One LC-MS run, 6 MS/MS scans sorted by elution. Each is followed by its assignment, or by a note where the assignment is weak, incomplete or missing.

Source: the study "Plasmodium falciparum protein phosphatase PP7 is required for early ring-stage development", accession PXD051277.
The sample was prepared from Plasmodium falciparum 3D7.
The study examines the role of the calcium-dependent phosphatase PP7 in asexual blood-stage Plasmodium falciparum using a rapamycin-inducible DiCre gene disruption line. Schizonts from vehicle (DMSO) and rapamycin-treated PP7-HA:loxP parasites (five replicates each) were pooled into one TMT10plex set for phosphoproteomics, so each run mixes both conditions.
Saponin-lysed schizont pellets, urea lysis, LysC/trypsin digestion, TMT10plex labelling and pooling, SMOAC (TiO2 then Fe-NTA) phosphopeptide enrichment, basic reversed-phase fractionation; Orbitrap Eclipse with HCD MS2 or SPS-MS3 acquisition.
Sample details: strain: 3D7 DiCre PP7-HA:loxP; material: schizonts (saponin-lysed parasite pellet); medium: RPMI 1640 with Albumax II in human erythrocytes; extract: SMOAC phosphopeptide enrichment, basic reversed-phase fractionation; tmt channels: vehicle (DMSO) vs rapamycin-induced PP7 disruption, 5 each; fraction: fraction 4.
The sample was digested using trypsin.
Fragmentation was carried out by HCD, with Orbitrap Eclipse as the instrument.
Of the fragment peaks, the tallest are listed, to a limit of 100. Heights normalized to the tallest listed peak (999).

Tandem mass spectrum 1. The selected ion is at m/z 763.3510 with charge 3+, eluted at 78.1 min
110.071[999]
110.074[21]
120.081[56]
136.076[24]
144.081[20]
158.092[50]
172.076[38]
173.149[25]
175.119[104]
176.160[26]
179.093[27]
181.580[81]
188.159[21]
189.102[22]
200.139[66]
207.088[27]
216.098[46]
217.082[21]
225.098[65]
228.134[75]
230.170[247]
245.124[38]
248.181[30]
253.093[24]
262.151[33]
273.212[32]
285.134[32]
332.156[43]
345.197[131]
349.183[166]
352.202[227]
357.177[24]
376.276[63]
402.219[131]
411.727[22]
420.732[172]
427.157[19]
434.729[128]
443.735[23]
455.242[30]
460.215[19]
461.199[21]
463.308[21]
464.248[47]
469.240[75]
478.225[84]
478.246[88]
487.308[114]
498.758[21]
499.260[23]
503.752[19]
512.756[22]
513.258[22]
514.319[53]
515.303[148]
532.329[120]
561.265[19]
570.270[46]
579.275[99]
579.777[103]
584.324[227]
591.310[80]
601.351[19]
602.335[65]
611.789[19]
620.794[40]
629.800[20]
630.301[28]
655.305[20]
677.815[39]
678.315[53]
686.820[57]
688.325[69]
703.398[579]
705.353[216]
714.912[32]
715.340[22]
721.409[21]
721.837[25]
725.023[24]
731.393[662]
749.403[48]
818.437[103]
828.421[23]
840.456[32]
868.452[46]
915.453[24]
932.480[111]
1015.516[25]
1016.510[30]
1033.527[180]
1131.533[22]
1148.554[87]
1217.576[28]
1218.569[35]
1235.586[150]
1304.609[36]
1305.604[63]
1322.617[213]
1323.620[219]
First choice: [+229.1629]-DGLS[+79.9663]FHSSDTNINIESSR
Match probability: 0.70
Close rivals: [+229.1629]-DGLSFHS[+79.9663]SDTNINIESSR [0.30]
Labelled peaks (top candidate):
110.07 → immonium H
120.08 → immonium F
158.09 → y1-NH3
175.12 → y1
200.14 → int NI-CO
207.09 → int HS-H2O
216.10 → int TN
217.08 → int DT
225.10 → int HS
228.13 → int NI
230.17 → cleaved tag
245.12 → y2-NH3
262.15 → y2
285.13 → int FH
332.16 → y3-NH3
345.20 → b1
349.18 → y3
357.18 → int NIE
402.22 → b2
427.16 → int HSSD
434.73 → b6-H3PO4++
460.22 → y4-H2O
461.20 → y4-NH3
478.23 → y4
478.25 → b7-H3PO4++
487.31 → a3
515.30 → b3
579.28 → b9-H3PO4++
579.78 → b9-H3PO4++ isotope
584.32 → b4-H3PO4
591.31 → y5
629.80 → b10-H3PO4++
630.30 → b10-H3PO4++ isotope
686.82 → b11-H3PO4++
688.33 → y6-NH3
705.35 → y6
731.39 → b5-H3PO4
818.44 → y7
868.45 → b6-H3PO4
915.45 → y8-NH3
932.48 → y8
1015.52 → y9-H2O
1016.51 → y9-NH3
1033.53 → y9
1131.53 → y10-NH3
1148.55 → y10
1217.58 → y11-H2O
1218.57 → y11-NH3
1235.59 → y11
1304.61 → y12-H2O
1322.62 → y12
1323.62 → y12 isotope

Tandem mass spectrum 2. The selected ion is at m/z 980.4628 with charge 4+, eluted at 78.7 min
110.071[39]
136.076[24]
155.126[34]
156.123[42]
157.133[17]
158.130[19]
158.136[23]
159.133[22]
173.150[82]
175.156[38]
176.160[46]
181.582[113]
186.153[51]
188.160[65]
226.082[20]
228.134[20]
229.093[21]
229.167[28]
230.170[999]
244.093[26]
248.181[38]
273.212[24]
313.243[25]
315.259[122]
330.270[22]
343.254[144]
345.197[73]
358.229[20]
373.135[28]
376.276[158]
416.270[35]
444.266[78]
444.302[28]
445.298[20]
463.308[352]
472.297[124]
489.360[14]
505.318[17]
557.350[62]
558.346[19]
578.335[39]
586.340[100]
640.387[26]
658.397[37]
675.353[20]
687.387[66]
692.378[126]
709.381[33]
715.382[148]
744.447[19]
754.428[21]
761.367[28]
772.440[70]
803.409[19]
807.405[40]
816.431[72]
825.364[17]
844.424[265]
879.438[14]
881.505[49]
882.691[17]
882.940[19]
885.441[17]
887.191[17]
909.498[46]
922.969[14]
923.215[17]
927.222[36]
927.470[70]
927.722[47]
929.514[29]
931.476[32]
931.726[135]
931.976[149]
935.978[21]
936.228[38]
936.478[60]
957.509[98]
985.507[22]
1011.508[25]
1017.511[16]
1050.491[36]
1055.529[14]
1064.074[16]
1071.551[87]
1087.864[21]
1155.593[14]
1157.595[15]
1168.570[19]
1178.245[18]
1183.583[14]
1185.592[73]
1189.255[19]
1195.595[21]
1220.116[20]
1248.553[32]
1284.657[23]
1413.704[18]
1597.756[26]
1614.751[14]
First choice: [+229.1629]-IENEELNNVES[+79.9663]DK[+229.1629]YK[+229.1629]S[+79.9663]ENEDNDSK[+229.1629]
Match probability: 0.80
Close rivals: [+229.1629]-IENEELNNVESDK[+229.1629]Y[+79.9663]K[+229.1629]S[+79.9663]ENEDNDSK[+229.1629] [0.15]
Labelled peaks (top candidate):
136.08 → immonium Y
230.17 → cleaved tag
315.26 → a1
343.25 → b1
373.14 → int ENE
376.28 → y1
444.30 → a2
445.30 → y2-H2O
463.31 → y2
472.30 → b2
558.35 → a3
578.34 → y3
586.34 → b3
675.35 → y4-NH3
687.39 → a4
692.38 → y4
715.38 → b4
803.41 → y10-H3PO4++
807.41 → y5
816.43 → a5
844.42 → b5
929.51 → a6
957.51 → b6
1050.49 → y7
1071.55 → b7
1157.60 → a8
1168.57 → b8-NH3
1185.59 → b8
1248.55 → y9-H3PO4
1284.66 → b9
1413.70 → b10
1597.76 → b12-H3PO4

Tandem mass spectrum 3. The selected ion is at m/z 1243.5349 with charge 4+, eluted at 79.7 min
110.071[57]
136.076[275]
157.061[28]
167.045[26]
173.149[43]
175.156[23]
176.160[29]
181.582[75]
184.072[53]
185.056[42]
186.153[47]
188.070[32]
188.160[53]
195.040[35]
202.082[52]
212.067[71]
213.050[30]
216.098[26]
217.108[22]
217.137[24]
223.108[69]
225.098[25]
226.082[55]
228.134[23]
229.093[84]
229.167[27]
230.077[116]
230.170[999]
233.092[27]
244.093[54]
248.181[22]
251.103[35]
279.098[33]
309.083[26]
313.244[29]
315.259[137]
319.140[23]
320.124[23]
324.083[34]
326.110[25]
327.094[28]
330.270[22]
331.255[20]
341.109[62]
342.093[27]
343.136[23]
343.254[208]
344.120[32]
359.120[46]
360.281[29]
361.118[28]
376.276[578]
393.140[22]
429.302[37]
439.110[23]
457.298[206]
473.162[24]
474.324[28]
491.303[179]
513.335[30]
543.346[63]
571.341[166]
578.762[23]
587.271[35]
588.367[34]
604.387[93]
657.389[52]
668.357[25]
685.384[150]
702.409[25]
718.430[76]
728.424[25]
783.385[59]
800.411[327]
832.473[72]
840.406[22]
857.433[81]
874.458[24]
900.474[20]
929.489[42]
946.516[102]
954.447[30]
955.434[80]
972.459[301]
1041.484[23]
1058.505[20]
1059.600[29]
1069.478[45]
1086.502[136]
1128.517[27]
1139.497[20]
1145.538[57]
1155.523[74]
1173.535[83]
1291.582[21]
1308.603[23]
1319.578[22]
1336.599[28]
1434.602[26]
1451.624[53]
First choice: [+229.1629]-LNNNDGDNSYDNENDMINNDYNERHS[+79.9663]GNNSYINNNLDK[+229.1629]
Match probability: 0.30
Close rivals: [+229.1629]-LNNNDGDNSYDNENDMINNDYNERHSGNNS[+79.9663]YINNNLDK[+229.1629] [0.30]; [+229.1629]-LNNNDGDNSYDNENDMINNDY[+79.9663]NERHSGNNSYINNNLDK[+229.1629] [0.15]; [+229.1629]-LNNNDGDNSYDNENDMINNDYNERHSGNNSY[+79.9663]INNNLDK[+229.1629] [0.10]
Labelled peaks (top candidate):
110.07 → immonium H
136.08 → immonium Y
184.07 → int NS-H2O
202.08 → int NS
216.10 → int NE-CO
223.11 → int SY-CO
226.08 → int NE-H2O
228.13 → int IN
229.09 → int NN
230.08 → int ND
230.17 → cleaved tag
233.09 → int SY-H2O
244.09 → int NE
251.10 → int SY
279.10 → int YD
315.26 → a1
341.11 → int DNE-H2O
343.14 → int NNN
343.25 → b1
344.12 → int NND
359.12 → int DNE
361.12 → int NDM
376.28 → y1
393.14 → int YDN
429.30 → a2
457.30 → b2
473.16 → int DNEN
491.30 → y2
543.35 → a3
571.34 → b3
604.39 → y3
657.39 → a4
668.36 → b4-NH3
685.38 → b4
718.43 → y4
783.39 → b5-NH3
800.41 → b5
832.47 → y5
840.41 → b6-NH3
857.43 → b6
929.49 → y6-NH3
946.52 → y6
954.45 → b7-H2O
955.43 → b7-NH3
972.46 → b7
1058.51 → a8
1059.60 → y7
1069.48 → b8-NH3
1086.50 → b8
1145.54 → a9
1155.52 → b9-H2O
1173.54 → b9
1308.60 → a10
1319.58 → b10-NH3
1336.60 → b10
1434.60 → b11-NH3
1451.62 → b11

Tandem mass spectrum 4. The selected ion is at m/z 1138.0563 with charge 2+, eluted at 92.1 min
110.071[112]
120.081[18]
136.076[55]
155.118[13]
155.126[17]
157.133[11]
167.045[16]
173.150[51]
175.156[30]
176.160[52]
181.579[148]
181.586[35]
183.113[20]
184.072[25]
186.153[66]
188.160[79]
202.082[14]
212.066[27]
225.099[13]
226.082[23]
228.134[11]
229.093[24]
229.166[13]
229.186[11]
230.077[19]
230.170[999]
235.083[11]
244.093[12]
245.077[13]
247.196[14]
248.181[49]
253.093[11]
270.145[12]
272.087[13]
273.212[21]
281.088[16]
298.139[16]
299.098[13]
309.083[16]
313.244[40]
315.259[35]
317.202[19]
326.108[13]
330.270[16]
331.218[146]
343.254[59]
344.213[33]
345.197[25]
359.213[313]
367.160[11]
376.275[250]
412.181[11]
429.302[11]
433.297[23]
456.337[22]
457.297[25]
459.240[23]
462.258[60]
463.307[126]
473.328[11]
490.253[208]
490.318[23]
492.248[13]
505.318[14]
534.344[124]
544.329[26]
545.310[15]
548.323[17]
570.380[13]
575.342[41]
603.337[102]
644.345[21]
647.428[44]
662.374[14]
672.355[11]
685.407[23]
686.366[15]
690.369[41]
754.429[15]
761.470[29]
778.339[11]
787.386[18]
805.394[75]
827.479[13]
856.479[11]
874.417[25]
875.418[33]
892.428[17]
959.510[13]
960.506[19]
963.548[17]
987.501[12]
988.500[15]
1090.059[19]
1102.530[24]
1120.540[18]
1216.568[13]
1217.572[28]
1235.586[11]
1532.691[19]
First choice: [+229.1629]-EMLSDSLNNS[+79.9663]NNIASK[+229.1629]
Match probability: 0.95
Labelled peaks:
230.17 → cleaved tag
331.22 → a1
359.21 → b1
376.28 → y1
462.26 → a2
463.31 → y2
490.25 → b2
534.34 → y3
575.34 → a3
603.34 → b3
647.43 → y4
662.37 → a4
672.36 → b4-H2O
690.37 → b4
761.47 → y5
787.39 → b5-H2O
805.39 → b5
874.42 → b6-H2O
892.43 → b6
987.50 → b7-H2O
988.50 → b7-H2O isotope
1102.53 → b8-NH3
1216.57 → b9-NH3

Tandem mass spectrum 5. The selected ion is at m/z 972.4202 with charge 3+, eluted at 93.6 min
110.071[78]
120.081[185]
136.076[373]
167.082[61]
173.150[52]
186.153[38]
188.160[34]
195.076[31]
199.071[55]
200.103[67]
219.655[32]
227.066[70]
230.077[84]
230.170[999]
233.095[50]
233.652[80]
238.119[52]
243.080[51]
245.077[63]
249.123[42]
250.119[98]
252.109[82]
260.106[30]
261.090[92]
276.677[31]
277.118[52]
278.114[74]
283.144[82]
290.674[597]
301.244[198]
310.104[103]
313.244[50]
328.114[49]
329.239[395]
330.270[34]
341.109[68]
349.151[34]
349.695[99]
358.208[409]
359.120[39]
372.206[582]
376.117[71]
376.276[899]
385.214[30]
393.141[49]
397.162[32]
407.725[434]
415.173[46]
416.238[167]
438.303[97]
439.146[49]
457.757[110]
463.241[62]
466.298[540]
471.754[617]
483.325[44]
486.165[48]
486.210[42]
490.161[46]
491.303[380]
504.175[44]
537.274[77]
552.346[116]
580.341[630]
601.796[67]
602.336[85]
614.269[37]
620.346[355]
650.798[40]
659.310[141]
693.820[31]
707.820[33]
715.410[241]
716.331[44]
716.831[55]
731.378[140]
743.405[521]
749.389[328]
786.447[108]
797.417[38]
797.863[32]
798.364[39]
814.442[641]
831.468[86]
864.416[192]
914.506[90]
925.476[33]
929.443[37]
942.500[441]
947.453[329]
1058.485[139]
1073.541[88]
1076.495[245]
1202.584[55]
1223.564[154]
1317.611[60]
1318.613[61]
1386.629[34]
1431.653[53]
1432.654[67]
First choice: [+229.1629]-VHNYAQMEDNYFET[+79.9663]DEEDK[+229.1629]
Match probability: 0.99
Labelled peaks:
110.07 → immonium H
120.08 → immonium F
136.08 → immonium Y
200.10 → int AQ
227.07 → int ED-H2O
230.08 → int DN
230.17 → cleaved tag
233.10 → int ME-CO
233.65 → b2++
243.08 → int ME-H2O
245.08 → int ED
249.12 → int FE-CO
250.12 → int NY-CO
252.11 → int HN
260.11 → int QM
261.09 → int ME
277.12 → int FE
278.11 → int NY
290.67 → b3++
301.24 → a1
329.24 → b1
341.11 → int EDN-H2O
349.15 → int NYA
359.12 → int EDN
372.21 → b4++
376.12 → int MED
376.28 → y1
393.14 → int DNY
407.73 → b5++
415.17 → int HNY
438.30 → a2
463.24 → b6-NH3++
466.30 → b2
471.75 → b6++
486.21 → int HNYA
490.16 → int MEDN
491.30 → y2
504.18 → int QMED
537.27 → b7++
552.35 → a3
580.34 → b3
601.80 → b8++
602.34 → y3-H2O
620.35 → y3
650.80 → b9-NH3++
659.31 → b9++
693.82 → y9-H3PO4++
707.82 → b10-NH3++
715.41 → a4
716.33 → b10++
716.83 → b10++ isotope
731.38 → y4-H2O
743.41 → b4
749.39 → y4
786.45 → a5
797.42 → b5-NH3
797.86 → b11++
798.36 → b11++ isotope
814.44 → b5
864.42 → y5
914.51 → a6
925.48 → b6-NH3
942.50 → b6
947.45 → y6-H3PO4
1073.54 → b7
1076.50 → y7-H3PO4
1202.58 → b8
1223.56 → y8-H3PO4
1317.61 → b9
1318.61 → b9 isotope
1386.63 → y9-H3PO4
1431.65 → b10
1432.65 → b10 isotope

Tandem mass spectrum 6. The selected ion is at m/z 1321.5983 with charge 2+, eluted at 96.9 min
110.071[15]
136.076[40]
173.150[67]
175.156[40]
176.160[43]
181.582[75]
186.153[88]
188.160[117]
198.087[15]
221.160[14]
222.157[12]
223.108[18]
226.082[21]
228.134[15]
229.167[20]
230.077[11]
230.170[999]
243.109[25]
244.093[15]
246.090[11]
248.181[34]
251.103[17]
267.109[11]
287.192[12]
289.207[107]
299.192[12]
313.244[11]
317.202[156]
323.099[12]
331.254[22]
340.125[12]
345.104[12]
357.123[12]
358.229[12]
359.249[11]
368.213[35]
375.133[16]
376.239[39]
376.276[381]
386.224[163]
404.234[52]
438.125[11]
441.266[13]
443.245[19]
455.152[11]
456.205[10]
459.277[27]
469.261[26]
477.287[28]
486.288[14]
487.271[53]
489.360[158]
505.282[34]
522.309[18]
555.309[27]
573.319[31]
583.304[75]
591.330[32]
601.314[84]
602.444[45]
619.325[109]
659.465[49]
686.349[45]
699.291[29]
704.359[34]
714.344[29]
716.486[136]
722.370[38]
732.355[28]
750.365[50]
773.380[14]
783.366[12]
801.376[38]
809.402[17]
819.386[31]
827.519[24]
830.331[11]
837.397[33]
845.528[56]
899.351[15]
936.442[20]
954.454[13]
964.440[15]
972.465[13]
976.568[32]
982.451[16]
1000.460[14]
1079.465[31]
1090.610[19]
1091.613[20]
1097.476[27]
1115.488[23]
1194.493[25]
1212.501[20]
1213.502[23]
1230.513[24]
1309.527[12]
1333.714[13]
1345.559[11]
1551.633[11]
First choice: [+229.1629]-SSTNMS[+79.9663]YDDNQNMEGGLLK[+229.1629]
Match probability: 0.95
Labelled peaks:
136.08 → immonium Y
226.08 → int EGG-H2O
228.13 → int GGL
230.08 → int DN
230.17 → cleaved tag
243.11 → int NQ
244.09 → int EGG
246.09 → int NM
289.21 → a1
317.20 → b1
345.10 → int DDN
357.12 → int NME-H2O
359.25 → y1-NH3
375.13 → int NME
376.24 → a2
376.28 → y1
386.22 → b2-H2O
404.23 → b2
477.29 → a3
487.27 → b3-H2O
489.36 → y2
505.28 → b3
591.33 → a4
601.31 → b4-H2O
602.44 → y3
619.33 → b4
659.47 → y4
716.49 → y5
722.37 → a5
732.36 → b5-H2O
750.37 → b5
773.38 → y12-NH3++
819.39 → b6-H3PO4
827.52 → y6-H2O
845.53 → y6
899.35 → b6-H2O
976.57 → y7
982.45 → b7-H3PO4
1090.61 → y8
1091.61 → y8 isotope
1097.48 → b8-H3PO4
1212.50 → b9-H3PO4
1213.50 → b9-H3PO4 isotope